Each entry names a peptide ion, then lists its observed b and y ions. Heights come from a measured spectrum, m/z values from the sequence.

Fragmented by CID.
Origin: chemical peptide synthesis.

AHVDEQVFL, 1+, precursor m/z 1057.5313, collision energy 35
- {308.172, 1} b3
- {378.239, 1} y3
- {423.199, 4} b4
- {506.297, 1} y4
- {552.241, 7} b5
- {635.340, 1} y5
- {680.300, 31} b6
- {750.367, 1} y6
- {779.368, 100} b7
- {849.435, 1} y7
- {926.437, 87} b8
- {986.494, 1} y8

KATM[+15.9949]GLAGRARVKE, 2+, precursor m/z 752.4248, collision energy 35
- {276.155, 3} y2
- {301.187, 1} b3
- {345.186, 1} b7^2
- {375.224, 3} y3
- {408.246, 1} y7^2
- {443.764, 1} y8^2
- {448.222, 1} b4
- {487.266, 2} b10^2
- {500.307, 1} y9^2
- {505.244, 7} b5
- {531.325, 1} y4
- {565.317, 6} b11^2
- {602.335, 6} y11^2
- {602.362, 6} y5
- {614.851, 10} b12^2
- {618.328, 8} b6
- {678.898, 100} b13^2
- {688.377, 12} y13^2
- {689.365, 4} b7
- {746.387, 1} b8
- {758.463, 1} y6
- {815.485, 3} y7
- {886.522, 9} y8
- {902.488, 6} b9
- {973.525, 2} b10
- {999.606, 5} y9
- {1056.627, 3} y10
- {1129.626, 4} b11
- {1203.663, 1} y11
- {1228.694, 8} b12
- {1304.710, 1} y12
- {1356.789, 4} b13
- {1375.747, 5} y13

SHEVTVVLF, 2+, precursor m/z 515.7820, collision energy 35
- {166.086, 16} y1
- {225.098, 1} b2
- {227.108, 1} b4^2
- {279.170, 23} y2
- {327.166, 1} b6^2
- {354.141, 1} b3
- {376.701, 12} b7^2
- {378.239, 6} y3
- {433.243, 100} b8^2
- {453.209, 1} b4
- {472.266, 1} y8^2
- {477.307, 2} y4
- {554.257, 1} b5
- {578.355, 1} y5
- {653.325, 17} b6
- {677.423, 1} y6
- {752.394, 42} b7
- {806.466, 1} y7
- {865.478, 42} b8

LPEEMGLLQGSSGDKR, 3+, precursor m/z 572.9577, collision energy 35
- {175.119, 2} y1
- {211.144, 4} b2
- {238.135, 1} y4^2
- {281.651, 1} y5^2
- {303.214, 34} y2
- {325.167, 2} y6^2
- {340.187, 3} b3
- {353.678, 5} y7^2
- {417.707, 6} y8^2
- {418.241, 3} y3
- {469.229, 8} b4
- {474.249, 12} y9^2
- {475.262, 9} y4
- {530.791, 5} y10^2
- {559.302, 24} y11^2
- {562.294, 7} y5
- {600.270, 4} b5
- {624.822, 22} y12^2
- {649.326, 4} y6
- {657.291, 7} b6
- {689.343, 36} y13^2
- {706.348, 21} y7
- {753.865, 100} y14^2
- {770.375, 20} b7
- {802.391, 81} y15^2
- {834.406, 5} y8
- {883.459, 10} b8
- {947.490, 2} y9
- {1011.518, 5} b9
- {1060.575, 1} y10
- {1068.539, 1} b10
- {1117.596, 1} y11
- {1155.571, 1} b11
- {1248.636, 1} y12
- {1414.652, 2} b14

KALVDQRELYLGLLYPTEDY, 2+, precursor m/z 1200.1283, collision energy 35
- {412.292, 1} b4
- {426.151, 1} y3
- {527.198, 12} y4
- {527.319, 12} b5
- {608.838, 1} b10^2
- {624.251, 76} y5
- {655.377, 1} b6
- {665.380, 1} b11^2
- {693.891, 1} b12^2
- {750.433, 6} b13^2
- {787.314, 50} y6
- {806.975, 12} b14^2
- {811.478, 3} b7
- {888.506, 23} b15^2
- {900.399, 5} y7
- {936.973, 2} y15^2
- {937.033, 2} b16^2
- {940.521, 5} b8
- {987.557, 3} b17^2
- {994.486, 1} y16^2
- {1013.483, 2} y8
- {1044.020, 1} y17^2
- {1052.078, 13} b18^2
- {1053.605, 21} b9
- {1070.504, 9} y9
- {1100.562, 5} y18^2
- {1109.591, 45} b19^2
- {1136.081, 1} y19^2
- {1183.588, 6} y10
- {1216.668, 20} b10
- {1329.753, 43} b11
- {1346.651, 5} y11
- {1386.774, 9} b12
- {1459.735, 1} y12
- {1499.858, 25} b13
- {1588.778, 1} y13
- {1612.942, 68} b14
- {1744.879, 2} y14
- {1776.005, 100} b15
- {1872.938, 15} y15
- {1873.058, 15} b16
- {1974.106, 1} b17
- {1987.965, 4} y16

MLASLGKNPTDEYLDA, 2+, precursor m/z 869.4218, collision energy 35
- {245.132, 1} b2
- {316.169, 3} b3
- {318.166, 5} y3
- {403.201, 2} b4
- {408.226, 1} b8^2
- {481.229, 7} y4
- {507.276, 1} b10^2
- {516.285, 8} b5
- {564.790, 2} b11^2
- {573.307, 3} b6
- {583.272, 1} y10^2
- {610.272, 4} y5
- {629.311, 16} b12^2
- {668.325, 3} y12^2
- {701.401, 25} b7
- {710.842, 63} b13^2
- {711.841, 14} y13^2
- {725.299, 4} y6
- {747.360, 7} y14^2
- {767.385, 62} b14^2
- {803.902, 7} y15^2
- {815.444, 43} b8
- {824.898, 100} b15^2
- {826.346, 26} y7
- {912.497, 2} b9
- {923.399, 30} y8
- {1013.545, 10} b10
- {1037.442, 13} y9
- {1128.572, 16} b11
- {1165.537, 6} y10
- {1222.559, 21} y11
- {1257.614, 24} b12
- {1335.643, 4} y12
- {1420.678, 17} b13
- {1422.675, 9} y13
- {1493.712, 1} y14
- {1533.762, 1} b14

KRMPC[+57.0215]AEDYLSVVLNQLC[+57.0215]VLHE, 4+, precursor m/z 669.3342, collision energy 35
- {225.114, 1} b5^3
- {248.793, 1} b6^3
- {249.140, 1} y4^2
- {257.152, 1} b4^2
- {285.119, 22} y2
- {285.203, 22} b2
- {329.155, 3} y5^2
- {330.149, 1} b8^3
- {337.167, 1} b5^2
- {372.686, 1} b6^2
- {385.697, 3} y6^2
- {398.203, 11} y3
- {416.244, 1} b3
- {422.199, 1} b10^3
- {437.207, 1} b7^2
- {449.726, 2} y7^2
- {451.209, 1} b11^3
- {484.232, 2} b12^3
- {494.721, 3} b8^2
- {497.272, 17} y4
- {506.748, 7} y8^2
- {513.297, 1} b4
- {554.950, 13} b14^3
- {563.290, 10} y9^2
- {576.252, 3} b9^2
- {612.824, 2} y10^2
- {632.794, 13} b10^2
- {635.650, 20} b16^3
- {657.302, 47} y5
- {662.358, 1} y11^2
- {673.327, 3} b5
- {673.345, 3} b17^3
- {676.310, 4} b11^2
- {725.844, 46} b12^2
- {726.688, 30} b18^3
- {744.364, 1} b6
- {759.711, 27} b19^3
- {762.416, 2} y13^2
- {770.387, 37} y6
- {775.379, 100} b13^2
- {831.921, 50} b14^2
- {843.092, 26} b21^3
- {843.948, 19} y14^2
- {849.411, 1} y21^3
- {873.407, 2} b7
- {888.942, 10} b15^2
- {898.445, 9} y7
- {901.461, 1} y15^2
- {952.971, 55} b16^2
- {965.983, 1} y16^2
- {988.434, 1} b8
- {1001.501, 3} y17^2
- {1009.514, 10} b17^2
- {1012.488, 16} y8
- {1081.516, 2} y18^2
- {1089.529, 6} b18^2
- {1125.572, 3} y9
- {1130.043, 1} y19^2
- {1139.063, 17} b19^2
- {1151.497, 1} b9
- {1195.563, 1} y20^2
- {1195.605, 1} b20^2
- {1224.641, 1} y10
- {1264.581, 1} b10
- {1323.709, 1} y11
- {1351.613, 1} b11
- {1410.741, 1} y12
- {1662.834, 1} b14

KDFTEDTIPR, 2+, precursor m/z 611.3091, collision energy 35
- {175.119, 1} y1
- {244.129, 8} b2
- {272.172, 25} y2
- {301.169, 1} y5^2
- {311.148, 1} b5^2
- {365.690, 1} y6^2
- {368.661, 1} b6^2
- {385.256, 7} y3
- {391.198, 10} b3
- {416.214, 1} y7^2
- {419.185, 1} b7^2
- {486.303, 89} y4
- {489.748, 1} y8^2
- {492.245, 3} b4
- {524.253, 1} b9^2
- {547.262, 1} y9^2
- {601.330, 25} y5
- {621.288, 5} b5
- {730.373, 29} y6
- {736.315, 57} b6
- {831.421, 45} y7
- {837.362, 3} b7
- {950.447, 23} b8
- {978.489, 65} y8
- {1047.499, 2} b9
- {1093.516, 100} y9

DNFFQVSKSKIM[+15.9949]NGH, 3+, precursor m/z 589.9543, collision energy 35
- {213.098, 8} y2
- {230.077, 22} b2
- {294.134, 4} y5^2
- {327.141, 6} y3
- {358.181, 5} y6^2
- {377.146, 19} b3
- {401.697, 7} y7^2
- {474.177, 14} y4
- {509.261, 39} y9^2
- {524.214, 24} b4
- {527.254, 15} b9^2
- {558.795, 65} y10^2
- {591.301, 1} b10^2
- {622.824, 30} y11^2
- {647.843, 13} b11^2
- {652.273, 9} b5
- {696.359, 72} y12^2
- {715.356, 8} y6
- {721.361, 9} b12^2
- {751.341, 13} b6
- {769.893, 100} y13^2
- {778.382, 7} b13^2
- {802.388, 15} y7
- {806.893, 34} b14^2
- {826.914, 7} y14^2
- {838.373, 4} b7
- {930.483, 2} y8
- {966.468, 2} b8
- {1017.515, 4} y9
- {1053.500, 3} b9
- {1116.583, 1} y10
- {1181.595, 1} b10
- {1244.642, 1} y11
- {1294.679, 1} b11

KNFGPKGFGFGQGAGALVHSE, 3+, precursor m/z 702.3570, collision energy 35
- {224.121, 1} b4^2
- {235.092, 4} y2
- {236.114, 1} y4^2
- {243.145, 3} b2
- {328.174, 1} y6^2
- {365.206, 1} b7^2
- {372.151, 24} y3
- {390.214, 5} b3
- {392.203, 1} y8^2
- {420.714, 1} y9^2
- {438.740, 3} b8^2
- {447.235, 4} b4
- {467.251, 3} b9^2
- {471.220, 8} y4
- {484.743, 2} y10^2
- {513.254, 2} y11^2
- {544.288, 3} b5
- {569.296, 5} b11^2
- {584.304, 12} y5
- {586.788, 4} y12^2
- {615.299, 8} y13^2
- {633.325, 40} b12^2
- {655.341, 10} y6
- {661.836, 9} b13^2
- {672.383, 11} b6
- {688.833, 11} y14^2
- {712.362, 31} y7
- {717.344, 6} y15^2
- {725.865, 8} b15^2
- {729.404, 3} b7
- {761.383, 18} b16^2
- {781.392, 2} y16^2
- {783.400, 15} y8
- {817.926, 25} b17^2
- {829.918, 9} y17^2
- {840.421, 50} y9
- {858.429, 31} y18^2
- {867.460, 64} b18^2
- {876.473, 11} b8
- {931.963, 13} y19^2
- {933.494, 10} b9
- {935.989, 32} b19^2
- {968.480, 2} y10
- {979.505, 14} b20^2
- {988.984, 100} y20^2
- {1025.501, 11} y11
- {1080.562, 7} b10
- {1137.584, 7} b11
- {1172.569, 2} y12
- {1229.591, 3} y13
- {1265.643, 2} b12
- {1322.664, 1} b13
- {1376.659, 1} y14
- {1393.701, 1} b14
- {1433.681, 1} y15
- {1450.723, 1} b15
- {1521.760, 1} b16
- {1561.776, 1} y16
- {1733.912, 1} b18

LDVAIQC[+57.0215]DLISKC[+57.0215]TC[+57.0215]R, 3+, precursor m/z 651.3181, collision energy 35
- {218.602, 1} y3^2
- {229.118, 6} b2
- {298.618, 2} y4^2
- {328.187, 7} b3
- {335.150, 1} y2
- {362.665, 2} y5^2
- {399.224, 12} b4
- {406.181, 3} y6^2
- {436.197, 2} y3
- {462.723, 6} y7^2
- {512.308, 12} b5
- {519.265, 4} y8^2
- {576.779, 7} y9^2
- {596.228, 6} y4
- {640.366, 12} b6
- {656.794, 1} y10^2
- {678.863, 3} b12^2
- {720.823, 79} y11^2
- {724.323, 3} y5
- {758.879, 4} b13^2
- {777.365, 80} y12^2
- {800.397, 3} b7
- {809.402, 3} b14^2
- {811.355, 7} y6
- {812.884, 100} y13^2
- {862.418, 56} y14^2
- {889.418, 3} b15^2
- {915.424, 2} b8
- {919.932, 16} y15^2
- {1028.508, 1} b9
- {1037.523, 1} y8
- {1141.592, 1} b10
- {1228.624, 1} b11

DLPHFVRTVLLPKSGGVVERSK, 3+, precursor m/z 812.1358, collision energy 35
- {229.118, 1} b2
- {234.145, 1} y2
- {260.148, 1} y4^2
- {326.171, 1} b3
- {355.187, 1} b6^2
- {359.216, 1} y6^2
- {390.246, 7} y3
- {416.238, 1} y8^2
- {433.238, 1} b7^2
- {459.754, 5} y9^2
- {463.230, 4} b4
- {483.761, 13} b8^2
- {519.289, 15} y4
- {523.801, 6} y10^2
- {533.296, 36} b9^2
- {572.328, 82} y11^2
- {589.838, 26} b10^2
- {610.298, 5} b5
- {618.357, 12} y5
- {628.870, 16} y12^2
- {646.380, 43} b11^2
- {685.412, 7} y13^2
- {694.906, 7} b12^2
- {709.367, 5} b6
- {717.425, 11} y6
- {734.946, 31} y14^2
- {758.954, 9} b13^2
- {774.447, 100} y7
- {785.470, 9} y15^2
- {802.470, 18} b14^2
- {831.468, 43} y8
- {859.491, 4} b16^2
- {863.520, 8} y16^2
- {865.468, 3} b7
- {909.025, 9} b17^2
- {913.055, 8} y17^2
- {918.500, 93} y9
- {958.559, 3} b18^2
- {966.516, 13} b8
- {986.589, 23} y18^2
- {1023.081, 7} b19^2
- {1046.595, 33} y10
- {1055.118, 20} y19^2
- {1065.584, 11} b9
- {1101.131, 1} b20^2
- {1103.645, 22} y20^2
- {1143.648, 83} y11
- {1144.647, 57} b21^2
- {1178.668, 22} b10
- {1256.732, 6} y12
- {1291.752, 80} b11
- {1369.816, 3} y13
- {1388.805, 1} b12
- {1468.885, 1} y14
- {1516.900, 2} b13
- {1569.932, 1} y15
- {1660.953, 1} b15